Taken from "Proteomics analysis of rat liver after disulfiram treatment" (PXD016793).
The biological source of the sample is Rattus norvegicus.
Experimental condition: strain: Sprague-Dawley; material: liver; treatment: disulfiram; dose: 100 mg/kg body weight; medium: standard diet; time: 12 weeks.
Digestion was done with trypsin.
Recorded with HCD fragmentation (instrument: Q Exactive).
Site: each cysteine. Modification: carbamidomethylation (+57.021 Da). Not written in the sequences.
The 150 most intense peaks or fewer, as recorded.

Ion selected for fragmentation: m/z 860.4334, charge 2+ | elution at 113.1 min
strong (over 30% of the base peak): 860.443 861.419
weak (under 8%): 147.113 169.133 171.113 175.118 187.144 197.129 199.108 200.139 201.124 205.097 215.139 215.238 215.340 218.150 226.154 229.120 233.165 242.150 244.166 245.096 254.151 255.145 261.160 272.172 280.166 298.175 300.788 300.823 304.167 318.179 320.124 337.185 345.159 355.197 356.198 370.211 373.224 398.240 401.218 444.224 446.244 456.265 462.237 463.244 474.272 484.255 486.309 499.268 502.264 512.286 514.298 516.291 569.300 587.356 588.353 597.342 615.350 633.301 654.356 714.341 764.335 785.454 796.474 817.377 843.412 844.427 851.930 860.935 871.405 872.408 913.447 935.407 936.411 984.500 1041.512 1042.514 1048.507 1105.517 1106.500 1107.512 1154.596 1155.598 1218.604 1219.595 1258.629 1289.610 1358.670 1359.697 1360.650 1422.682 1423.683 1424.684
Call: TPVGFIGLGNMGNPM[+15.9949]AK
Probability correct: 99%
Mods: oxidation on M15; Chemical formula: C75H122N20O22S2; Calculated monoisotopic mass: 1718.8484 Da; Error: +2.2 ppm; Intensity explained: 32%; Backbone bonds with an ion: 11 of 16; Neutral mass: 1718.852 Da
Marked peaks:
y_1 +K 147.113
y_2 +A 218.150
y_4 +PM[+15.9949] 462.237
y_6 +GN 633.301
y_7 +M 764.335
y_9 +GN 935.407
y_11 +GL 1105.517
y_12 +I 1218.604
y_14 +GF 1422.682
b_2 +TP 199.108
b_3 +V 298.175
b_4 +G 355.197
b_5 +F 502.264
b_6 +I 615.350
b_8 +GL 785.454
b_13 1258.629
y_2-H2O 200.139
y_2-NH3 201.124
y_4-CH4SO 398.240
y_4-H2O 444.224
y_5-CH4SO 512.286
y_6-CH4SO 569.300
y_9-CH4SO 871.405
y_11-CH4SO 1041.512
y_12-CH4SO 1154.596
b_3-H2O 280.166
b_4-H2O 337.185
b_5-H2O 484.255
b_6-H2O 597.342
b_7-H2O 654.356
a_2 171.113
a_5 474.272
a_6 587.356
PV-CO internal 169.133
PV internal 197.129
GF internal 205.097
FI-CO internal 233.165
PM[+15.9949] internal 245.096
PVG internal 254.151
FI internal 261.160
VGF internal 304.167
GFI internal 318.179
PVGF internal 401.218
PVGFI internal 514.298
b_4 isotope 356.198
y_4 isotope 463.244
y_9-CH4SO isotope 872.408
y_9 isotope 936.411
y_11-CH4SO isotope 1042.514
y_12-CH4SO isotope 1155.598
y_14 isotope 1423.683
y_14 2nd isotope 1424.684